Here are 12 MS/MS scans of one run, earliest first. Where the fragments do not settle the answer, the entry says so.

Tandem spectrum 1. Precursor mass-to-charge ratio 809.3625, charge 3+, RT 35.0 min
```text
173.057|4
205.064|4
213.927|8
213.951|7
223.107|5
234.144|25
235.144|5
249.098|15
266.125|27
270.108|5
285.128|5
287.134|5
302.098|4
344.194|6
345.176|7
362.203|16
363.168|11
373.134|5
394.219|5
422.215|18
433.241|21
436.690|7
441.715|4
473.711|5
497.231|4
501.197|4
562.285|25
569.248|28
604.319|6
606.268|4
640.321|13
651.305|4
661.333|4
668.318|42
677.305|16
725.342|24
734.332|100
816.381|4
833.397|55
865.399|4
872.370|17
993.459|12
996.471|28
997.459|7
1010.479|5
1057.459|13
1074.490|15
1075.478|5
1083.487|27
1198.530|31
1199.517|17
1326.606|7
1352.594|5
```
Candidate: HQGVM[Oxidation]VGMGLKDC[Carbamidomethyl]YVGDEAQSK isolated at M+1 (prob. 0.90)
Mods: oxidation on M5 and carbamidomethylation on C13; Protein match: Actin (DPMN_090914, A0A9D4L0N4); Observed mass: 2425.066 Da (M+1 peak)
Labelled peaks:
```text
173.057|4 internal GD
205.064|4 none
213.927|8 none
213.951|7 none
223.107|5 none
234.144|25 y(2)
235.144|5 none
249.098|15 b(2)-NH3
266.125|27 b(2)
270.108|5 none
285.128|5 b(5)^2+
287.134|5 internal AQS
302.098|4 internal GDE
344.194|6 y(3)-H2O
345.176|7 y(3)-NH3
362.203|16 y(3)
363.168|11 b(7)^2+
373.134|5 internal GDEA
394.219|5 a(4)
422.215|18 b(4)
433.241|21 y(4)
436.690|7 none
441.715|4 none
473.711|5 none
497.231|4 none
501.197|4 none
562.285|25 y(5)
569.248|28 b(5)
604.319|6 b(6)-CH4SO
606.268|4 none
640.321|13 a(6)
651.305|4 none
661.333|4 none
668.318|42 b(6)
677.305|16 y(6)
725.342|24 b(7)
734.332|100 y(7)
816.381|4 y(8)-NH3
833.397|55 y(8)
865.399|4 none
872.370|17 none
993.459|12 none
996.471|28 y(9)
997.459|7 none
1010.479|5 none
1057.459|13 none
1074.490|15 none
1075.478|5 none
1083.487|27 none
1198.530|31 none
1199.517|17 none
1326.606|7 none
1352.594|5 none
```

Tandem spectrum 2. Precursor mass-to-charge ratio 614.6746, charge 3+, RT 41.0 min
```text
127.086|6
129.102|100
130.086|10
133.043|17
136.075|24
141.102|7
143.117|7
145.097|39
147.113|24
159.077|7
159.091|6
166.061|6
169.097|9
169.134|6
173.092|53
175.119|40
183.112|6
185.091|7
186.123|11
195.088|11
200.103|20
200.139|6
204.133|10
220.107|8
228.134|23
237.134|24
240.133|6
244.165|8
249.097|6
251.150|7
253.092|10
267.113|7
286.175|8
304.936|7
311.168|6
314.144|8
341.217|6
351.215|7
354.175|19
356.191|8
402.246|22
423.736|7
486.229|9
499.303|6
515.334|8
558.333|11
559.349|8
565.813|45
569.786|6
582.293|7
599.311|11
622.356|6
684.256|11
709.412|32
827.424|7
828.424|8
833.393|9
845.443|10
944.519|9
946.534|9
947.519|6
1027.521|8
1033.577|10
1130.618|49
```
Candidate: TAAQNIIPSSTGAAK[Carbamidomethyl]AVGK (prob. 0.70)
Observed mass: 1841.002 Da
Labelled peaks:
```text
127.086|6 none
129.102|100 y(1)-H2O
130.086|10 y(1)-NH3
133.043|17 none
136.075|24 none
141.102|7 none
143.117|7 none
145.097|39 a(2)
147.113|24 y(1)
159.077|7 none
159.091|6 none
166.061|6 none
169.097|9 none
169.134|6 none
173.092|53 b(2)
175.119|40 none
183.112|6 none
185.091|7 none
186.123|11 y(2)-H2O
195.088|11 none
200.103|20 internal GAA
200.139|6 none
204.133|10 y(2)
220.107|8 none
228.134|23 internal AVG
237.134|24 none
240.133|6 none
244.165|8 none
249.097|6 none
251.150|7 none
253.092|10 none
267.113|7 none
286.175|8 y(3)-NH3
304.936|7 none
311.168|6 none
314.144|8 internal AQN
341.217|6 internal NII
351.215|7 y(7)^2+
354.175|19 b(4)-H2O
356.191|8 internal QNI
402.246|22 none
423.736|7 none
486.229|9 b(5)
499.303|6 none
515.334|8 none
558.333|11 none
559.349|8 y(5)
565.813|45 y(12)^2+
569.786|6 none
582.293|7 b(6)-NH3
599.311|11 b(6)
622.356|6 y(13)^2+
684.256|11 none
709.412|32 none
827.424|7 none
828.424|8 none
833.393|9 none
845.443|10 none
944.519|9 none
946.534|9 y(10)
947.519|6 none
1027.521|8 none
1033.577|10 y(11)
1130.618|49 y(12)
```

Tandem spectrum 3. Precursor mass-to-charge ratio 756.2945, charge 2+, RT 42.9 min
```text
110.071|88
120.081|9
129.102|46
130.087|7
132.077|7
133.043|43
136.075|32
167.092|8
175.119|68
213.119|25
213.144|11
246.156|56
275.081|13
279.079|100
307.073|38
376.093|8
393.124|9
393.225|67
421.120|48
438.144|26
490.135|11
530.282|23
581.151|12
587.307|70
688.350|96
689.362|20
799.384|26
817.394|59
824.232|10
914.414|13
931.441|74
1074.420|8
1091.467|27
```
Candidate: C[Pyro-carbamidomethyl]YNC[Carbamidomethyl]NETGHFAR (prob. 0.75)
Observed mass: 1510.574 Da
Labelled peaks:
```text
110.071|88 immonium H
120.081|9 immonium F
129.102|46 none
130.087|7 none
132.077|7 none
133.043|43 immonium C(cam)
136.075|32 immonium Y
167.092|8 none
175.119|68 y(1)
213.119|25 none
213.144|11 none
246.156|56 y(2)
275.081|13 internal NC[Carbamidomethyl]
279.079|100 a(2)
307.073|38 b(2)
376.093|8 none
393.124|9 a(3)
393.225|67 y(3)
421.120|48 b(3)
438.144|26 internal YNC[Carbamidomethyl]
490.135|11 none
530.282|23 y(4)
581.151|12 b(4)
587.307|70 y(5)
688.350|96 y(6)
689.362|20 none
799.384|26 y(7)-H2O
817.394|59 y(7)
824.232|10 b(6)
914.414|13 y(8)-NH3
931.441|74 y(8)
1074.420|8 none
1091.467|27 y(9)
```

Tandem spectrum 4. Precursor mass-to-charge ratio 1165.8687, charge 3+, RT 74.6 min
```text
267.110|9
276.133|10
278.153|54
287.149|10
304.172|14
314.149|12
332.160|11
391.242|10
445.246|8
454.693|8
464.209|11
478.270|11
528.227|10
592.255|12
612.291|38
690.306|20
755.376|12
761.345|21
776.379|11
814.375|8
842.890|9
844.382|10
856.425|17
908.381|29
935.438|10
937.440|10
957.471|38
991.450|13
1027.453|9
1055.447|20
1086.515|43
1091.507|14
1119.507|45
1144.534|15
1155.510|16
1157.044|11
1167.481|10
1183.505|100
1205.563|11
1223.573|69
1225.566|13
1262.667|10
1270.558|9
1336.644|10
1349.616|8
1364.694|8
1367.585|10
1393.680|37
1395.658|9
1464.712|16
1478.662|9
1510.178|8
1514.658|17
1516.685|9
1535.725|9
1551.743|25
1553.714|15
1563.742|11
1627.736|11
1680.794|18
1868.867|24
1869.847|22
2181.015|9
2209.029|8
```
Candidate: FRC[Carbamidomethyl]PEAM[Oxidation]FQPSFLGMESAGIHETTYNSIMK (prob. 0.75)
Observed mass: 3494.584 Da
Labelled peaks:
```text
267.110|9 internal HE
276.133|10 internal FQ
278.153|54 y(2)
287.149|10 b(2)-NH3
304.172|14 none
314.149|12 internal PSF-H2O
332.160|11 internal PSF
391.242|10 y(3)
445.246|8 internal PSFL
454.693|8 b(7)^2+
464.209|11 b(3)
478.270|11 y(4)
528.227|10 b(8)^2+
592.255|12 b(9)^2+
612.291|38 y(10)^2+
690.306|20 b(5)
755.376|12 y(6)
761.345|21 b(6)
776.379|11 y(14)^2+
814.375|8 b(13)^2+
842.890|9 b(14)^2+
844.382|10 b(7)-CH4SO
856.425|17 y(7)
908.381|29 b(7)
935.438|10 none
937.440|10 none
957.471|38 y(8)
991.450|13 b(8)-CH4SO
1027.453|9 a(8)
1055.447|20 b(8)
1086.515|43 y(9)
1091.507|14 none
1119.507|45 b(9)-CH4SO
1144.534|15 precursor-CH4SO^3+
1155.510|16 a(9)
1157.044|11 y(21)^2+
1167.481|10 none
1183.505|100 b(9)
1205.563|11 none
1223.573|69 y(10)
1225.566|13 none
1262.667|10 none
1270.558|9 none
1336.644|10 y(11)
1349.616|8 none
1364.694|8 none
1367.585|10 b(11)
1393.680|37 y(12)
1395.658|9 none
1464.712|16 y(13)
1478.662|9 none
1510.178|8 none
1514.658|17 b(12)
1516.685|9 y(27)^2+
1535.725|9 none
1551.743|25 y(14)
1553.714|15 none
1563.742|11 b(13)-CH4SO
1627.736|11 b(13)
1680.794|18 y(15)
1868.867|24 y(17)
1869.847|22 none
2181.015|9 none
2209.029|8 b(20)-CH4SO
```

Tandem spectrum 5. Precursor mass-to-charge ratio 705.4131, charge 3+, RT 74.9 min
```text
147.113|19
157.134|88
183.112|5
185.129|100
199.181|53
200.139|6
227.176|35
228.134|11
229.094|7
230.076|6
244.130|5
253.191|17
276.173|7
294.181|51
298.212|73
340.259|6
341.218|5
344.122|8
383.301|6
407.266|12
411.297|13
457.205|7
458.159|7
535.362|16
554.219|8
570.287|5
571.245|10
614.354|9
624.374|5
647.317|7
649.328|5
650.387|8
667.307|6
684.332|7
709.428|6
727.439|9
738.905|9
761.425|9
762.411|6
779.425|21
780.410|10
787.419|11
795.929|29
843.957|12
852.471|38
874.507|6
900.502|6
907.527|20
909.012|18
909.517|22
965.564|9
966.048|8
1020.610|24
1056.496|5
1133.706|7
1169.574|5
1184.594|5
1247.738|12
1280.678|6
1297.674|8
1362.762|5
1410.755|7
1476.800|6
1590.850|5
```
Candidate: ALLLLNNDNILKEDKIFK (prob. 0.75)
Observed mass: 2113.217 Da
Labelled peaks:
```text
147.113|19 y(1)
157.134|88 a(2)
183.112|5 none
185.129|100 b(2)
199.181|53 internal LL-CO
200.139|6 internal LN-CO
227.176|35 internal LL
228.134|11 internal LN
229.094|7 internal NN
230.076|6 internal ND
244.130|5 internal DK
253.191|17 none
276.173|7 y(2)-H2O
294.181|51 y(2)
298.212|73 b(3)
340.259|6 internal LLL
341.218|5 internal LLN
344.122|8 internal NND
383.301|6 a(4)
407.266|12 y(3)
411.297|13 b(4)
457.205|7 internal LNND
458.159|7 none
535.362|16 y(4)
554.219|8 none
570.287|5 none
571.245|10 none
614.354|9 none
624.374|5 y(10)^2+
647.317|7 none
649.328|5 none
650.387|8 y(5)
667.307|6 none
684.332|7 none
709.428|6 none
727.439|9 none
738.905|9 y(12)^2+
761.425|9 y(6)-H2O
762.411|6 y(6)-NH3
779.425|21 y(6)
780.410|10 none
787.419|11 y(13)-NH3^2+
795.929|29 y(13)^2+
843.957|12 y(14)-NH3^2+
852.471|38 y(14)^2+
874.507|6 none
900.502|6 y(15)-NH3^2+
907.527|20 y(7)
909.012|18 y(15)^2+
909.517|22 y(15)^2+ isotope
965.564|9 y(16)^2+
966.048|8 none
1020.610|24 y(8)
1056.496|5 none
1133.706|7 none
1169.574|5 none
1184.594|5 none
1247.738|12 y(10)
1280.678|6 none
1297.674|8 none
1362.762|5 y(11)
1410.755|7 none
1476.800|6 y(12)
1590.850|5 y(13)
```

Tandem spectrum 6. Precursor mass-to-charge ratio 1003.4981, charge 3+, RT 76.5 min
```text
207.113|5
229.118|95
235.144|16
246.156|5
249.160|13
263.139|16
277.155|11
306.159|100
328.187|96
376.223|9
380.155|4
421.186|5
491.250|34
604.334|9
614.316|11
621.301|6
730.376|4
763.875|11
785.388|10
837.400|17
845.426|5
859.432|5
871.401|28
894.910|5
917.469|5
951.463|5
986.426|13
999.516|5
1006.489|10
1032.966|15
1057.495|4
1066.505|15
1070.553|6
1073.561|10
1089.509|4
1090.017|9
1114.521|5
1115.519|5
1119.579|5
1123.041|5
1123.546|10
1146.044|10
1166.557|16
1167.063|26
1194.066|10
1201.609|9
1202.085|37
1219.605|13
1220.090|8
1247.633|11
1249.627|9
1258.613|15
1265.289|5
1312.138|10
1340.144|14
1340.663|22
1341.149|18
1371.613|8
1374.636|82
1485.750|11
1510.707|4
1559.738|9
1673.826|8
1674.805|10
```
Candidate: DIVYIASLETLDNGKPYKDSYTVDMR isolated at M+2 (prob. 0.99)
Mods: none; Protein match: Omega-crystallin (DPMN_143512, A0A9D4GGH5); Observed mass: 3007.472 Da (M+2 peak)
Labelled peaks:
```text
207.113|5 none
229.118|95 b(2)
235.144|16 internal VY-CO
246.156|5 none
249.160|13 internal YI-CO
263.139|16 internal VY
277.155|11 internal YI
306.159|100 y(2)
328.187|96 b(3)
376.223|9 internal IVY
380.155|4 none
421.186|5 y(3)
491.250|34 b(4)
604.334|9 b(5)
614.316|11 none
621.301|6 y(5)
730.376|4 none
763.875|11 none
785.388|10 none
837.400|17 y(14)^2+
845.426|5 none
859.432|5 none
871.401|28 y(7)
894.910|5 y(15)^2+
917.469|5 none
951.463|5 y(16)^2+
986.426|13 y(8)
999.516|5 none
1006.489|10 none
1032.966|15 none
1057.495|4 y(18)-H2O^2+
1066.505|15 y(18)^2+
1070.553|6 none
1073.561|10 none
1089.509|4 none
1090.017|9 none
1114.521|5 y(9)
1115.519|5 y(9) isotope
1119.579|5 none
1123.041|5 y(19)^2+
1123.546|10 y(19)^2+ isotope
1146.044|10 none
1166.557|16 y(20)^2+
1167.063|26 y(20)^2+ isotope
1194.066|10 none
1201.609|9 none
1202.085|37 y(21)^2+
1219.605|13 none
1220.090|8 none
1247.633|11 none
1249.627|9 y(22)-H2O^2+
1258.613|15 y(22)^2+
1265.289|5 none
1312.138|10 none
1340.144|14 y(23)^2+
1340.663|22 none
1341.149|18 none
1371.613|8 none
1374.636|82 y(11)
1485.750|11 none
1510.707|4 none
1559.738|9 y(13)
1673.826|8 none
1674.805|10 none
```

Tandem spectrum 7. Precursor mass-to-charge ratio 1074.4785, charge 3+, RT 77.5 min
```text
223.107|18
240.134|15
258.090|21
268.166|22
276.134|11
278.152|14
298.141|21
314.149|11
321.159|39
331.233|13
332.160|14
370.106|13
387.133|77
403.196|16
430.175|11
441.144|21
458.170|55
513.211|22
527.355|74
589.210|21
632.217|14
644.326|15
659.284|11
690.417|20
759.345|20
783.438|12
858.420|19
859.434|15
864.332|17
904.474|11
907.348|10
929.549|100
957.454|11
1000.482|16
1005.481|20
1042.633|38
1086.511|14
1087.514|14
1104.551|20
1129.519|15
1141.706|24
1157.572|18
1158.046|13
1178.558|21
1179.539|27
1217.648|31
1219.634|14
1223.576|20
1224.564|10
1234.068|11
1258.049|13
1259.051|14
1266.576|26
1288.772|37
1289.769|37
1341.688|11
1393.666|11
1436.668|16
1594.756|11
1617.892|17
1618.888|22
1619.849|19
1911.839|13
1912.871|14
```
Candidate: C[Carbamidomethyl]PEAMFQPSFLGMESAGIHETTYHSIMK, carrying a sodium ion in place of a proton (+21.982 Da) at an undetermined site (prob. 0.40)
Observed mass: 3220.414 Da
Labelled peaks:
```text
223.107|18 none
240.134|15 none
258.090|21 b(2)
268.166|22 none
276.134|11 none
278.152|14 y(2)
298.141|21 none
314.149|11 none
321.159|39 none
331.233|13 none
332.160|14 none
370.106|13 none
387.133|77 b(3)
403.196|16 none
430.175|11 a(4)
441.144|21 none
458.170|55 b(4)
513.211|22 none
527.355|74 none
589.210|21 b(5)
632.217|14 none
644.326|15 none
659.284|11 none
690.417|20 none
759.345|20 none
783.438|12 none
858.420|19 none
859.434|15 none
864.332|17 b(7)
904.474|11 none
907.348|10 none
929.549|100 none
957.454|11 none
1000.482|16 none
1005.481|20 none
1042.633|38 none
1086.511|14 none
1087.514|14 none
1104.551|20 none
1129.519|15 none
1141.706|24 none
1157.572|18 none
1158.046|13 none
1178.558|21 none
1179.539|27 y(21)^2+
1217.648|31 none
1219.634|14 none
1223.576|20 none
1224.564|10 none
1234.068|11 none
1258.049|13 none
1259.051|14 none
1266.576|26 none
1288.772|37 none
1289.769|37 none
1341.688|11 none
1393.666|11 none
1436.668|16 none
1594.756|11 none
1617.892|17 none
1618.888|22 none
1619.849|19 none
1911.839|13 none
1912.871|14 none
```

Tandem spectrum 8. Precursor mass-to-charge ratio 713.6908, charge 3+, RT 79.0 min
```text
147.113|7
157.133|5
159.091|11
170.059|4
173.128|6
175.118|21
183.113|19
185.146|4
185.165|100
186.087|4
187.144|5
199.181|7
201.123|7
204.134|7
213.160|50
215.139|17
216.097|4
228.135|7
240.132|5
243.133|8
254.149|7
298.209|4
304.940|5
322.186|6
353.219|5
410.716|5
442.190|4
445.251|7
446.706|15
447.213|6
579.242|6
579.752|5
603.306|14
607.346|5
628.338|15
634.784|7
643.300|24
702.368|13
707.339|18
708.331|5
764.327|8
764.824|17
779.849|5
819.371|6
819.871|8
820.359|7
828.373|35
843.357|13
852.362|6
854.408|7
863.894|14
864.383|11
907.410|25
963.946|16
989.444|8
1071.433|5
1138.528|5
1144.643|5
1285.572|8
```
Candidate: VIISAPSADAPMFVVGVNEGK plus a potassium ion in place of a proton (+37.956 Da), site not determined (prob. 0.90)
Protein match: Glyceraldehyde-3-phosphate dehydrogenase (DPMN_123012, A0A9D4GTI0); Observed mass: 2138.051 Da
Labelled peaks:
```text
147.113|7 y(1)
157.133|5 none
159.091|11 none
170.059|4 none
173.128|6 internal IS-CO
175.118|21 none
183.113|19 internal IS-H2O
185.146|4 none
185.165|100 a(2)
186.087|4 none
187.144|5 none
199.181|7 none
201.123|7 internal IS
204.134|7 y(2)
213.160|50 b(2)
215.139|17 none
216.097|4 none
228.135|7 none
240.132|5 none
243.133|8 none
254.149|7 none
298.209|4 none
304.940|5 none
322.186|6 none
353.219|5 none
410.716|5 none
442.190|4 none
445.251|7 none
446.706|15 none
447.213|6 y(4)
579.242|6 none
579.752|5 none
603.306|14 y(6)
607.346|5 none
628.338|15 none
634.784|7 none
643.300|24 none
702.368|13 y(7)
707.339|18 none
708.331|5 none
764.327|8 none
764.824|17 none
779.849|5 y(15)^2+
819.371|6 y(16)-H2O^2+
819.871|8 y(16)-NH3^2+
820.359|7 none
828.373|35 y(16)^2+
843.357|13 none
852.362|6 none
854.408|7 none
863.894|14 y(17)^2+
864.383|11 none
907.410|25 y(18)^2+
963.946|16 y(19)^2+
989.444|8 none
1071.433|5 none
1138.528|5 none
1144.643|5 none
1285.572|8 none
```

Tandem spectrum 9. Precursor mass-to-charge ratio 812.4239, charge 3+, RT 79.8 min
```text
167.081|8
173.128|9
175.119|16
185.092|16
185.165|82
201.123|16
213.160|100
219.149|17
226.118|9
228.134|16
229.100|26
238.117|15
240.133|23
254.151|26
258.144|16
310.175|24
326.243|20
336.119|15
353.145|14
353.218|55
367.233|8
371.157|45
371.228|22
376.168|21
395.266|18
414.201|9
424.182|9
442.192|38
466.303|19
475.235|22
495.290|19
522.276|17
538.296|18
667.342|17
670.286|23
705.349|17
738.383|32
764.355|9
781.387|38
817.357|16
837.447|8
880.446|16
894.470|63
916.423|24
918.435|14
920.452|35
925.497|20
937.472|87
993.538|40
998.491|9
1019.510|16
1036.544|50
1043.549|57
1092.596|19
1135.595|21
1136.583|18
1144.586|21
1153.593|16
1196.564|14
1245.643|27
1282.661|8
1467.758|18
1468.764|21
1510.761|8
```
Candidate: VIISAPSADAPMFVVGVNEGK[Carbamyl]YK (prob. 0.90)
Mods: carbamylation on K21; Precursor mass error: -2.8 ppm; Protein match: Glyceraldehyde-3-phosphate dehydrogenase (DPMN_123012, A0A9D4GTI0); Observed mass: 2434.250 Da
Labelled peaks:
```text
167.081|8 internal PS-H2O
173.128|9 internal IS-CO
175.119|16 none
185.092|16 internal PS
185.165|82 a(2)
201.123|16 internal IS
213.160|100 b(2)
219.149|17 none
226.118|9 none
228.134|16 none
229.100|26 internal PM
238.117|15 none
240.133|23 none
254.151|26 none
258.144|16 none
310.175|24 y(2)
326.243|20 b(3)
336.119|15 none
353.145|14 none
353.218|55 none
367.233|8 none
371.157|45 internal PSAD
371.228|22 none
376.168|21 internal PMF
395.266|18 b(4)-H2O
414.201|9 none
424.182|9 none
442.192|38 internal PSADA
466.303|19 b(5)-H2O
475.235|22 internal PMFV
495.290|19 none
522.276|17 none
538.296|18 y(4)
667.342|17 y(5)
670.286|23 none
705.349|17 none
738.383|32 none
764.355|9 y(6)-NH3
781.387|38 y(6)
817.357|16 none
837.447|8 none
880.446|16 y(7)
894.470|63 none
916.423|24 none
918.435|14 none
920.452|35 y(8)-NH3
925.497|20 b(10)
937.472|87 y(8)
993.538|40 none
998.491|9 none
1019.510|16 y(9)-NH3
1036.544|50 y(9)
1043.549|57 none
1092.596|19 none
1135.595|21 y(10)
1136.583|18 b(22)-NH3^2+
1144.586|21 none
1153.593|16 b(12)
1196.564|14 none
1245.643|27 none
1282.661|8 y(11)
1467.758|18 none
1468.764|21 none
1510.761|8 y(13)
```

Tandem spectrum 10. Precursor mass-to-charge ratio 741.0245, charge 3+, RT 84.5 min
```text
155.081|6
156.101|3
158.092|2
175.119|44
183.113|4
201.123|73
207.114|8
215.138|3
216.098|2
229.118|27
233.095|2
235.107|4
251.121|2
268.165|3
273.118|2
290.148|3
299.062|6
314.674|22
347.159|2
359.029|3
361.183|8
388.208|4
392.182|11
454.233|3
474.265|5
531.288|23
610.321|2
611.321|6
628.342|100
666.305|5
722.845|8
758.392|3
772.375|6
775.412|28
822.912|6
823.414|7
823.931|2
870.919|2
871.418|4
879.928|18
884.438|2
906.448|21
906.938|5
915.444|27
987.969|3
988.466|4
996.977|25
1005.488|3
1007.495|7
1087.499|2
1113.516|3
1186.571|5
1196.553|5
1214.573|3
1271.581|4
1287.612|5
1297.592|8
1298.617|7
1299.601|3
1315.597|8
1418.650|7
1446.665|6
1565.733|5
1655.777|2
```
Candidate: unassigned
Observed mass: 2220.052 Da

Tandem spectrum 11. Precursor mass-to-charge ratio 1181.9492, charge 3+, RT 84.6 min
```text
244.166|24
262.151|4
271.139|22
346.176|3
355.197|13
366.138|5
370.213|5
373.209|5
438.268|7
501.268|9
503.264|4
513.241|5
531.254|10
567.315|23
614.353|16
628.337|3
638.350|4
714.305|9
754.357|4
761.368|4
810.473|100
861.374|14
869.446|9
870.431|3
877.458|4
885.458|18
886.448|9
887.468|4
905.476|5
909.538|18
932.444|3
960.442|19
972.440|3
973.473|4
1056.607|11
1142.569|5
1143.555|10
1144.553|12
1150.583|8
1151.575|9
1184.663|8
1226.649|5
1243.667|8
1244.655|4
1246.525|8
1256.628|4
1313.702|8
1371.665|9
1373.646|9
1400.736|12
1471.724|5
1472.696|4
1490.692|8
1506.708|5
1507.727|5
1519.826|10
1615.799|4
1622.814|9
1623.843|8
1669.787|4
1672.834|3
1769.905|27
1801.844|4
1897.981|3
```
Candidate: NGVVLTAYSPLGAPGTFGAPGSQSEQFVPVLQEPK isolated at M+1 (prob. 0.99)
Mods: none; Protein match: NADP-dependent oxidoreductase domain-containing protein (DPMN_014309, A0A9D4S3C2); Observed mass: 3542.826 Da (M+1 peak)
Labelled peaks:
```text
244.166|24 y(2)
262.151|4 none
271.139|22 b(3)
346.176|3 none
355.197|13 y(3)-H2O
366.138|5 none
370.213|5 b(4)
373.209|5 y(3)
438.268|7 internal PVLQ
501.268|9 y(4)
503.264|4 none
513.241|5 none
531.254|10 internal PGTFGA
567.315|23 b(6)-NH3
614.353|16 y(5)
628.337|3 none
638.350|4 b(7)-NH3
714.305|9 none
754.357|4 none
761.368|4 none
810.473|100 y(7)
861.374|14 none
869.446|9 none
870.431|3 none
877.458|4 none
885.458|18 y(16)^2+
886.448|9 none
887.468|4 b(9)-H2O
905.476|5 b(9)
909.538|18 y(8)
932.444|3 none
960.442|19 none
972.440|3 none
973.473|4 none
1056.607|11 y(9)
1142.569|5 none
1143.555|10 none
1144.553|12 none
1150.583|8 y(22)^2+
1151.575|9 none
1184.663|8 y(10)
1226.649|5 b(13)-NH3
1243.667|8 b(13)
1244.655|4 none
1246.525|8 none
1256.628|4 none
1313.702|8 y(11)
1371.665|9 none
1373.646|9 none
1400.736|12 y(12)
1471.724|5 y(29)-NH3^2+
1472.696|4 none
1490.692|8 none
1506.708|5 none
1507.727|5 none
1519.826|10 none
1615.799|4 none
1622.814|9 none
1623.843|8 none
1669.787|4 none
1672.834|3 y(15)
1769.905|27 y(16)
1801.844|4 none
1897.981|3 y(18)
```

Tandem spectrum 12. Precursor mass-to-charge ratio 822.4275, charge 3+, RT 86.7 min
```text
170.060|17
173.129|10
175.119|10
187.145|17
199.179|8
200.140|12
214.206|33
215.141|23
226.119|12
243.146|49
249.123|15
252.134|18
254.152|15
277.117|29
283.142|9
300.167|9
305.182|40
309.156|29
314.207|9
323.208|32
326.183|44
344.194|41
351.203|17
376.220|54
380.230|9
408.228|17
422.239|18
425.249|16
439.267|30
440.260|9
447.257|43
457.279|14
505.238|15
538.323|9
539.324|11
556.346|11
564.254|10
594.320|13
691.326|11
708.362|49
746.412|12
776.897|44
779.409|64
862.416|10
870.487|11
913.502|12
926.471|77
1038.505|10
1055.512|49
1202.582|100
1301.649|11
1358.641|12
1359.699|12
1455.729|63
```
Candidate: AK[Carbamyl]TIVWNGPPGVFEFANFAAGTK (prob. 0.90)
Mods: carbamylation on K2; Precursor mass error: +2.7 ppm; Protein match: Phosphoglycerate kinase (DPMN_103136, A0A9D4H9A4); Observed mass: 2464.261 Da
Labelled peaks:
```text
170.060|17 none
173.129|10 none
175.119|10 none
187.145|17 internal TI-CO
199.179|8 none
200.140|12 none
214.206|33 none
215.141|23 internal TI
226.119|12 b(2)-NH3
243.146|49 b(2)
249.123|15 internal FE-CO
252.134|18 internal GPP
254.152|15 internal PGV
277.117|29 internal FE
283.142|9 none
300.167|9 none
305.182|40 y(3)
309.156|29 internal GPPG
314.207|9 internal TIV
323.208|32 none
326.183|44 b(3)-H2O
344.194|41 b(3)
351.203|17 internal PPGV
376.220|54 y(4)
380.230|9 none
408.228|17 none
422.239|18 none
425.249|16 none
439.267|30 b(4)-H2O
440.260|9 none
447.257|43 y(5)
457.279|14 b(4)
505.238|15 none
538.323|9 none
539.324|11 b(5)-NH3
556.346|11 b(5)
564.254|10 none
594.320|13 y(6)
691.326|11 none
708.362|49 y(7)
746.412|12 none
776.897|44 y(15)^2+
779.409|64 y(8)
862.416|10 y(17)^2+
870.487|11 none
913.502|12 b(8)
926.471|77 y(9)
1038.505|10 y(10)-NH3
1055.512|49 y(10)
1202.582|100 y(11)
1301.649|11 y(12)
1358.641|12 none
1359.699|12 none
1455.729|63 y(14)
```

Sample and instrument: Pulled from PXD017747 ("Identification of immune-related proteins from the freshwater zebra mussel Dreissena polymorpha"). The sample analysed here came from Dreissena polymorpha. Digestion protease: trypsin. Mass spectrometer: Q Exactive HF.